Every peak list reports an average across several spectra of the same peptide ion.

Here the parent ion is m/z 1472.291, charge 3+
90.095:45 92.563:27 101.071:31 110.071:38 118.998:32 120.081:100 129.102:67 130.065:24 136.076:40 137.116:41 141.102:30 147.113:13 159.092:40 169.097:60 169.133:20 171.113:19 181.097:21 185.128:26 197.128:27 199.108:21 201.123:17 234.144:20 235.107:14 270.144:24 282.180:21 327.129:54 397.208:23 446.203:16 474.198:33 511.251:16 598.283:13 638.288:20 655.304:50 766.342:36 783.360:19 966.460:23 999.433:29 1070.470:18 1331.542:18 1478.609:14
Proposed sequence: AKDGEHQTVMMGWTGDN[Deamidated]GDPDNFFATLFSCAASEQGSNYSK
Confidence: 75%
Competing matches: AKDGEHQTVMMGWTGDNGDPDN[Deamidated]FFATLFSCAASEQGSNYSK [15%]
Protein match: Dipeptide-binding protein (dppA, P23847)
Species: Escherichia coli
Peak assignments under the best match: 101.071 Q immonium | 110.071 H immonium | 120.081 F immonium | 129.102 y1-H2O+ | 136.076 Y immonium | 147.113 y1+ | 159.092 W immonium | 199.108 y3++ | 201.123 internal TV | 234.144 y2+ | 235.107 internal FS | 327.129 internal PDN | 397.208 y3+ | 474.198 internal PDNF | 511.251 y4+ | 598.283 y5+ | 638.288 b6+ | 655.304 y6+ | 766.342 b7+ | 783.360 y7+ | 966.460 b9+ | 999.433 y9+ | 1070.470 y10+ | 1331.542 y13+ | 1478.609 y14+

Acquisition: The analysed material came from Escherichia coli. Frag. method: HCD.